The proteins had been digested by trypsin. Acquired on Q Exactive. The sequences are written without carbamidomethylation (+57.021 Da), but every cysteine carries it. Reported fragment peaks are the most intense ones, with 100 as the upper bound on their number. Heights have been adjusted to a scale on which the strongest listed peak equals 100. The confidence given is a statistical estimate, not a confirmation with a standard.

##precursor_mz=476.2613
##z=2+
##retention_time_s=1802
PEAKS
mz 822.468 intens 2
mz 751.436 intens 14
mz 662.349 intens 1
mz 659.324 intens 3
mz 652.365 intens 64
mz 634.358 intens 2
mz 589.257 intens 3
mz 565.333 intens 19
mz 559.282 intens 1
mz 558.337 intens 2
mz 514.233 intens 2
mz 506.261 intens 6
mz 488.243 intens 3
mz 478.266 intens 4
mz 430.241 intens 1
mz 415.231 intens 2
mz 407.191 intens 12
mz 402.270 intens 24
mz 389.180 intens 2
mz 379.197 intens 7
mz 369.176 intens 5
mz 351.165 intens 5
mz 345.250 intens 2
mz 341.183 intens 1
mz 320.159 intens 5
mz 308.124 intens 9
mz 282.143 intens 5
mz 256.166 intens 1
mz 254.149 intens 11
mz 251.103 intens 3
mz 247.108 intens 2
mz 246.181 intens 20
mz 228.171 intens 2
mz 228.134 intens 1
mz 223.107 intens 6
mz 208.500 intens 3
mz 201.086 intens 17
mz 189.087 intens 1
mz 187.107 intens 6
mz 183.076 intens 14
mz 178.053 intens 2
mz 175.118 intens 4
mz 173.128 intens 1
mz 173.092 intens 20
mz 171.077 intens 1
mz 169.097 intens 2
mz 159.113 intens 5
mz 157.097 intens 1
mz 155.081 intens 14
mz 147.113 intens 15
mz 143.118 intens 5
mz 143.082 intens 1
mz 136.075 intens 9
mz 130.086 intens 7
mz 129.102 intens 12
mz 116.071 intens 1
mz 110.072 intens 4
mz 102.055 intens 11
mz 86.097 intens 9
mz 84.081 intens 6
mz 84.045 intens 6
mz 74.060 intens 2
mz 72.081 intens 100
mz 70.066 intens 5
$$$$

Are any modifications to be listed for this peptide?
None.

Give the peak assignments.
72.081 Imm-V, 652.365 y6, 402.270 y4, 246.181 y2, 173.092 a2, 565.333 y5, 201.086 b2, 147.113 y1, 751.436 y7, 183.076 b2-H2O, 407.191 VSYG internal, 129.102 y1-H2O, 102.055 a1, 136.075 Imm-Y, 308.124 SYG internal, 130.086 y1-NH3, 84.045 Imm-E-H2O, 84.081 Imm-K-NH3, 223.107 SY-CO internal, 187.107 VS internal, 369.176 b4-H2O, 282.143 b3-H2O, 159.113 VS-CO internal, 320.159 YGV internal, 251.103 SY internal, 589.257 b6-H2O, 822.468 y8, 345.250 y3, 228.171 y2-H2O, 634.358 y6-H2O, 169.097 VS-H2O internal, 256.166 GVV internal, 157.097 GV internal

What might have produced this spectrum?
1) EAVSYGVVK (confidence 0.99)

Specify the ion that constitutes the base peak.
m/z 72.081 is labelled Imm-V, which refers to the immonium ion of valine.

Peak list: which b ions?
b2.